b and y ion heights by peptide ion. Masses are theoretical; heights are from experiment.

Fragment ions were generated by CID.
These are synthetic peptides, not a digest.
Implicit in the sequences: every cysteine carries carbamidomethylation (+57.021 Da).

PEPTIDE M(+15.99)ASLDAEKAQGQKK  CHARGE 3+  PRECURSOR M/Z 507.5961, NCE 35
147.113/0.01 "y1"
202.137/0.01 "y3++"
219.080/0.16 "b2"
230.648/0.01 "y4++"
275.208/0.01 "y2"
294.677/0.01 "y5++"
306.112/0.03 "b3"
330.195/0.04 "y6++"
394.243/0.06 "y7++"
403.266/0.01 "y3"
419.196/0.01 "b4"
458.764/0.04 "y8++"
460.288/0.05 "y4"
467.221/0.01 "b9++"
494.283/0.19 "y9++"
531.250/0.02 "b10++"
534.223/0.03 "b5"
551.796/0.21 "y10++"
588.346/0.03 "y5"
605.260/0.01 "b6"
608.338/0.45 "y11++"
623.790/0.02 "b12++"
651.854/1.00 "y12++"
659.383/0.04 "y6"
687.373/0.43 "y13++"
687.838/0.43 "b13++"
734.303/0.02 "b7"
787.478/0.01 "y7"
862.398/0.01 "b8"
933.435/0.01 "b9"
987.558/0.01 "y9"
1118.515/0.01 "b11"
1246.573/0.01 "b12"

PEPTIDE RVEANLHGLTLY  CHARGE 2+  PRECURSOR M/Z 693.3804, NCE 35
256.177/0.01 "b2"
295.165/0.04 "y2"
342.195/0.01 "b6++"
352.192/0.01 "y6++"
385.219/0.11 "b3"
408.734/0.01 "y7++"
410.725/0.29 "b7++"
439.236/0.81 "b8++"
456.257/0.02 "b4"
495.778/0.71 "b9++"
501.274/0.01 "y9++"
509.297/0.01 "y4"
546.301/1.00 "b10++"
566.318/0.06 "y5"
570.299/0.12 "b5"
602.844/0.66 "b11++"
615.330/0.01 "y11++"
683.383/0.24 "b6"
703.377/0.12 "y6"
816.461/0.03 "y7"
820.442/0.65 "b7"
877.464/0.10 "b8"
930.504/0.02 "y8"
990.548/0.24 "b9"
1001.541/0.03 "y9"
1091.596/0.02 "b10"
1130.584/0.01 "y10"
1204.680/0.01 "b11"
1229.652/0.01 "y11"

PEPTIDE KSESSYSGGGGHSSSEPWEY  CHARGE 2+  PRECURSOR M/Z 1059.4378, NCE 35
311.124/0.01 "y2"
432.209/0.01 "b4"
497.203/0.02 "y3"
499.215/0.01 "b11++"
519.241/0.04 "b5"
594.256/0.32 "y4"
611.260/0.02 "b13++"
618.252/0.01 "y11++"
675.273/0.01 "y13++"
682.304/0.04 "b6"
698.292/0.03 "b15++"
723.298/0.03 "y5"
762.813/0.02 "b16++"
769.336/0.08 "b7"
800.321/0.05 "y15++"
810.330/0.03 "y6"
811.340/0.06 "b17++"
826.358/0.02 "b8"
883.379/0.05 "b9"
887.353/0.02 "y17++"
897.362/0.05 "y7"
904.380/0.28 "b18++"
940.401/0.04 "b10"
951.874/0.03 "y18++"
968.901/1.00 "b19++"
984.395/0.08 "y8"
995.390/0.56 "y19++"
997.422/0.10 "b11"
1121.453/0.02 "y9"
1134.481/0.18 "b12"
1178.475/0.04 "y10"
1221.513/0.08 "b13"
1235.496/0.03 "y11"
1292.518/0.05 "y12"
1308.545/0.05 "b14"
1349.539/0.08 "y13"
1395.577/0.07 "b15"
1436.571/0.09 "y14"
1524.620/0.72 "b16"
1599.635/0.02 "y15"
1621.672/0.01 "b17"
1686.667/0.02 "y16"
1773.699/0.02 "y17"
1807.752/0.01 "b18"
1902.741/0.01 "y18"
1989.773/0.01 "y19"

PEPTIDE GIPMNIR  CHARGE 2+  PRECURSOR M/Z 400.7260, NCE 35
171.113/0.03 "b2"
175.119/0.02 "y1"
267.147/0.01 "y4++"
268.166/0.01 "b3"
288.203/0.01 "y2"
315.673/1.00 "y5++"
372.215/0.07 "y6++"
513.249/0.01 "b5"
533.286/0.01 "y4"
626.333/0.01 "b6"
630.339/0.12 "y5"
743.423/0.01 "y6"

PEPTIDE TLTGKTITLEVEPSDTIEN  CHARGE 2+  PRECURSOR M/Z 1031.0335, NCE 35
316.187/0.01 "b3"
373.208/0.01 "b4"
375.187/0.01 "y3"
465.287/0.01 "b9++"
476.235/0.01 "y4"
501.303/0.04 "b5"
579.342/0.01 "b11++"
591.262/0.01 "y5"
602.351/0.04 "b6"
678.294/0.01 "y6"
692.390/0.01 "b13++"
715.435/0.17 "b7"
775.347/0.93 "y7"
793.420/0.01 "b15++"
816.483/0.08 "b8"
843.943/0.03 "b16++"
844.933/0.03 "y15++"
873.444/0.04 "y16++"
900.485/0.05 "b17++"
904.389/0.40 "y8"
923.968/0.10 "y17++"
929.567/0.48 "b9"
965.007/0.14 "b18++"
980.510/0.01 "y18++"
1003.458/0.17 "y9"
1058.609/0.16 "b10"
1132.500/0.36 "y10"
1157.678/0.57 "b11"
1245.584/0.09 "y11"
1286.720/1.00 "b12"
1346.632/0.15 "y12"
1383.773/0.02 "b13"
1459.716/0.02 "y13"
1470.805/0.02 "b14"
1560.764/0.01 "y14"
1585.832/0.04 "b15"
1686.880/0.02 "b16"
1688.859/0.01 "y15"
1745.880/0.01 "y16"
1799.964/0.06 "b17"
1846.928/0.01 "y17"
1929.006/0.01 "b18"

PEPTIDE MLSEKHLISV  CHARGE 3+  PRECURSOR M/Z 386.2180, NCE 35
118.086/0.02 "y1"
205.118/0.07 "y2"
245.132/0.08 "b2"
295.154/0.01 "b5++"
318.202/0.01 "y3"
332.164/0.01 "b3"
348.724/0.04 "y6++"
363.684/0.01 "b6++"
413.245/0.01 "y7++"
420.226/0.02 "b7++"
431.286/0.01 "y4"
456.761/0.74 "y8++"
461.206/0.01 "b4"
476.768/0.05 "b8++"
513.303/1.00 "y9++"
520.284/0.15 "b9++"
568.345/0.01 "y5"
589.301/0.01 "b5"
696.440/0.01 "y6"
726.360/0.01 "b6"
825.483/0.01 "y7"
839.444/0.01 "b7"
912.515/0.01 "y8"
952.528/0.01 "b8"